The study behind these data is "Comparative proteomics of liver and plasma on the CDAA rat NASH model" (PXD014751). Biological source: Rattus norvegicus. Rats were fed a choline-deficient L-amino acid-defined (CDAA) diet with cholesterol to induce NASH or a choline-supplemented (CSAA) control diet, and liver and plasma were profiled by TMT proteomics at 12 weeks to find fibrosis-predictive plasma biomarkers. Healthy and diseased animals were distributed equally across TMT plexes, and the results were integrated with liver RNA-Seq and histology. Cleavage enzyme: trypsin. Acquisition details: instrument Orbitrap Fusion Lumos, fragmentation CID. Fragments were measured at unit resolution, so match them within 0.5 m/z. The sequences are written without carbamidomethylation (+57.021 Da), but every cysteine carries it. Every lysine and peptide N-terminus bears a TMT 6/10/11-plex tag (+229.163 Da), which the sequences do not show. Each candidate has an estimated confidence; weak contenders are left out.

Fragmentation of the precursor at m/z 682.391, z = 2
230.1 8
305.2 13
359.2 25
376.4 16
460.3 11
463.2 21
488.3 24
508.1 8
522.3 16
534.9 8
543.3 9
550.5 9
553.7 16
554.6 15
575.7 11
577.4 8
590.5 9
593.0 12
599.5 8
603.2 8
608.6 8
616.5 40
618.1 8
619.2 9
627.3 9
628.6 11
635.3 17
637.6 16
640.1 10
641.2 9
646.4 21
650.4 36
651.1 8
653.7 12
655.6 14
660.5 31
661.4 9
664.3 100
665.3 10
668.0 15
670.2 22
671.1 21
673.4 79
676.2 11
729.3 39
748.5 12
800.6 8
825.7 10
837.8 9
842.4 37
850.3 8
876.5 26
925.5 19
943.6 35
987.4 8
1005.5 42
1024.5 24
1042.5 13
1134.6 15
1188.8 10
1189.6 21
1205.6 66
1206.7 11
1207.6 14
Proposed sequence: EEQIITVFR, almost certain
Chemical formula: C59[13C]4H103N14[15N]O18
Calculated mass: 1362.7710 Da
Intensity explained: 38%
Bonds covered: 8 of 8
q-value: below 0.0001
From protein: Endoribonuclease LACTB2 (Lactb2, Q561R9)
Residues: 221-229
Species: Rattus norvegicus
Precursor neutral mass: 1362.767 Da
Ion assignments: 305.2 (y2-NH3) | 359.2 (b1) | 460.3 (a2) | 488.3 (b2) | 522.3 (y4) | 635.3 (y5) | 673.4 (parent-H2O^2) | 729.3 (b4) | 748.5 (y6) | 842.4 (b5) | 876.5 (y7) | 925.5 (b6-H2O) | 943.6 (b6) | 1005.5 (y8) | 1024.5 (b7-H2O) | 1042.5 (b7) | 1189.6 (b8)